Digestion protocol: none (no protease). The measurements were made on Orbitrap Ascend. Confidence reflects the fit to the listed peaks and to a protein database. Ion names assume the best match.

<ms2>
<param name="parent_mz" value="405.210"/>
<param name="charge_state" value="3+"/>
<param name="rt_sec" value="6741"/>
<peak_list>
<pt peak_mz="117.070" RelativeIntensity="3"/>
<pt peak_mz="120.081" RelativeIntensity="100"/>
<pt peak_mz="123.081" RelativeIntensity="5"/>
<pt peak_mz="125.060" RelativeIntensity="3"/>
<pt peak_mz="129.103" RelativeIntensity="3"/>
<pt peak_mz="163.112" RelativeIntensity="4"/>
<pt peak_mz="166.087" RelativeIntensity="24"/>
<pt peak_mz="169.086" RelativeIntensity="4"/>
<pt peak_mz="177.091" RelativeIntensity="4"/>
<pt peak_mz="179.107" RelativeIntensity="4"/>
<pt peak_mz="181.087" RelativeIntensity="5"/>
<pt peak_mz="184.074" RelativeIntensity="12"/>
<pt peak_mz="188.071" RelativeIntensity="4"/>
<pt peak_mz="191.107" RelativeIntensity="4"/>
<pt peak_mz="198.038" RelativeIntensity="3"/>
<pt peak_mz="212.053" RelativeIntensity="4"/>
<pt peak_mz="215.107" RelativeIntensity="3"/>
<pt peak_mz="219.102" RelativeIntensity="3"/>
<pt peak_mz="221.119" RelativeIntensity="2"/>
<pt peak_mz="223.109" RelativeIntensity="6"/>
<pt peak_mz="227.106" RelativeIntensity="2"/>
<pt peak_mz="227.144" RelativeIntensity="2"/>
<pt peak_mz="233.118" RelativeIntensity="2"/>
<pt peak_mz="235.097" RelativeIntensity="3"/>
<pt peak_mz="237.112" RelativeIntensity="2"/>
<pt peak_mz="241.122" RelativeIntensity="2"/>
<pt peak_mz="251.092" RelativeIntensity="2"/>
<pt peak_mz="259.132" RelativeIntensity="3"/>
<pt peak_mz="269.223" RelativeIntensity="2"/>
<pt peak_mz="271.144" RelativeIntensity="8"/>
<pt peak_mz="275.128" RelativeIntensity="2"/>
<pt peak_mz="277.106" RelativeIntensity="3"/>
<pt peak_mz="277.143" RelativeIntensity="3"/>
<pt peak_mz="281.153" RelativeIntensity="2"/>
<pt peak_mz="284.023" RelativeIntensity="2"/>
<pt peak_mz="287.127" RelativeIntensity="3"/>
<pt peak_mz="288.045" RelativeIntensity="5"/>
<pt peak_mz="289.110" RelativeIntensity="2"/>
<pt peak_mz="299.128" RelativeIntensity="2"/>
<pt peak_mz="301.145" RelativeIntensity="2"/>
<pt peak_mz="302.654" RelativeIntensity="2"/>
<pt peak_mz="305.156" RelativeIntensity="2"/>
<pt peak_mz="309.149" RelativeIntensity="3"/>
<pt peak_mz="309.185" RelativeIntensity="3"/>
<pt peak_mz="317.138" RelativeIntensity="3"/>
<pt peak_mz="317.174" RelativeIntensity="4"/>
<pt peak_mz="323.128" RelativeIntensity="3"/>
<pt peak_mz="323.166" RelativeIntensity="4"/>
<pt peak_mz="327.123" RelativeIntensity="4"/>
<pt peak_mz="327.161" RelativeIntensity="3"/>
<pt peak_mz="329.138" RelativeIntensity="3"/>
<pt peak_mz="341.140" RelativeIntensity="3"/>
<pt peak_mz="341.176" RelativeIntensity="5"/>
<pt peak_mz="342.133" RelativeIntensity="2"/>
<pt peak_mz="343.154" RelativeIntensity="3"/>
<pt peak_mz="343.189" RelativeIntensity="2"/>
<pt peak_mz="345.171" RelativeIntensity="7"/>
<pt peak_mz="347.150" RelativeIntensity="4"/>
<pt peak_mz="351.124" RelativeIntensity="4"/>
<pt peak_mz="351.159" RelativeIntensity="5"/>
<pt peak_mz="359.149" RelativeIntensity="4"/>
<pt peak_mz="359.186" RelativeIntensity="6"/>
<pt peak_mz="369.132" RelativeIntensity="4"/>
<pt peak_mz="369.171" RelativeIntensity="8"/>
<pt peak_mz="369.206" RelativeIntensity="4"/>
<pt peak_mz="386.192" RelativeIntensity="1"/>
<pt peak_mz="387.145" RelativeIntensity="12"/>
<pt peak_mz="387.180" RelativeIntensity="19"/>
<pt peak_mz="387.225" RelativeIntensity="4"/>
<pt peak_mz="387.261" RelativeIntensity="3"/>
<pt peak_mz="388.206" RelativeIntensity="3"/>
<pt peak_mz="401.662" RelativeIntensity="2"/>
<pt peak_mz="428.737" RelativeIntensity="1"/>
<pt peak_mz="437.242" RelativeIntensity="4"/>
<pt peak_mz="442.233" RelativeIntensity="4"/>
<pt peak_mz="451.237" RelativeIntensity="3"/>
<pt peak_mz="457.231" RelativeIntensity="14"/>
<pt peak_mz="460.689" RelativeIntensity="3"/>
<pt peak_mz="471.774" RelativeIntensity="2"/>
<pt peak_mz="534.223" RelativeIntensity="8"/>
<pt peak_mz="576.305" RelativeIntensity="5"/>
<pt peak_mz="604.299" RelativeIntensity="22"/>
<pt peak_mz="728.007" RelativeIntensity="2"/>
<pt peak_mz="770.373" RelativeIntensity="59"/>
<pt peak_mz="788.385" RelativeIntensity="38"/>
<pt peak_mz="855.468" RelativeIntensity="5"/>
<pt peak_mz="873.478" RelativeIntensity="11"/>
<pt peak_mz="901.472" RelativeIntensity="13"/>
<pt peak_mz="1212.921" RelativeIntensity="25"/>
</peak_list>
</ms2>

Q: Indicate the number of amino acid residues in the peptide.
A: 9 amino acid residues.

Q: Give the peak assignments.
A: 166.087 is y1 +F | 457.231 is b3 +RYH | 604.299 is b4 +F | 302.654 is b4++ | 788.385 is b6 +PS | 901.472 is b7 +L | 451.237 is b7++ | 770.373 is b6-H2O | 442.233 is b7-H2O++ | 576.305 is a4 | 873.478 is a7 | 120.081 is F immonium

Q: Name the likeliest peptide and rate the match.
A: RYHFPSLFF (0.99)

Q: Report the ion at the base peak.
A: m/z 120.081 is due to F immonium, that is, the immonium ion of phenylalanine.

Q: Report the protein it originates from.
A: Collagen alpha-1(XVIII) chain (COL18A1, P39060), residues 496 to 504.

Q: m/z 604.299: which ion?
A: m/z 604.299 is identified as b4, representing the first 4 residues (RYHF), charge 1+.